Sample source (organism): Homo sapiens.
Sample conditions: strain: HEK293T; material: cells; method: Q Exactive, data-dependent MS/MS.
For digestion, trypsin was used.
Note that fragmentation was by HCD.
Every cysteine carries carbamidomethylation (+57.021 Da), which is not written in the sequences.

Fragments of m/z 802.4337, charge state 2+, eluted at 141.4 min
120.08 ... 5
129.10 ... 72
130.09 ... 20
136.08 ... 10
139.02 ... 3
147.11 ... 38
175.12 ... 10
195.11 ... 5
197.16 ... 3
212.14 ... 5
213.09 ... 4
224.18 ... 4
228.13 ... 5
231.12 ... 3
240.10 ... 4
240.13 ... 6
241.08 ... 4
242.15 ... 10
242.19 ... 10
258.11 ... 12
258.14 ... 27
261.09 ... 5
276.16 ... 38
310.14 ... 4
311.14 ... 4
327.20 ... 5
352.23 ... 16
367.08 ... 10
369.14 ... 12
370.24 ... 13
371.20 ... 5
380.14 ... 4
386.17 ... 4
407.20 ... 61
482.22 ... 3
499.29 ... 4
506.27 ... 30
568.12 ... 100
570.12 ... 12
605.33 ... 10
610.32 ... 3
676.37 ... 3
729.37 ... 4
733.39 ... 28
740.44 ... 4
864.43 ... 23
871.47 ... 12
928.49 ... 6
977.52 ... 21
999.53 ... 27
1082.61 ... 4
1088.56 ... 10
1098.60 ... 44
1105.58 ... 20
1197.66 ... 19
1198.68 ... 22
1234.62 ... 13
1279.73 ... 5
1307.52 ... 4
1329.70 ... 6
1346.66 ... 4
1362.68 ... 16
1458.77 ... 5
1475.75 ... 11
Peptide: KLQEQLMGAVVMEK (confident)
Modified residues: none
Matched intensity: 72%
From protein: Vacuolar protein sorting-associated protein 4A (VPS4A, Q9UN37)
Protein positions: 108-121
Observed mass: 1602.853 Da
Order taken from the database: none
Peak labels:
y(1) 147.11
y(2) 276.16
y(3) 407.20
y(4) 506.27
y(5) 605.33
y(6) 676.37
y(7) 733.39
y(8) 864.43
y(9) 977.52
y(10) 1105.58
y(11) 1234.62
y(12) 1362.68
y(13) 1475.75
b(2) 242.19
b(3) 370.24
b(4) 499.29
b(6) 740.44
b(7) 871.47
b(8) 928.49
b(9) 999.53
b(10) 1098.60
b(11) 1197.66
b(13)++ 729.37
y(1)-H2O 129.10
y(1)-NH3 130.09
y(2)-H2O 258.14
y(10)-NH3 1088.56
b(2)-H2O 224.18
b(3)-H2O 352.23
b(5)-NH3 610.32
internal-GAV 228.13
internal-VM 231.12
internal-QE-H2O 240.10
internal-LQ 242.15
internal-QE 258.11
internal-ME 261.09
internal-GAVV 327.20
internal-LQE 371.20
internal-QEQ 386.17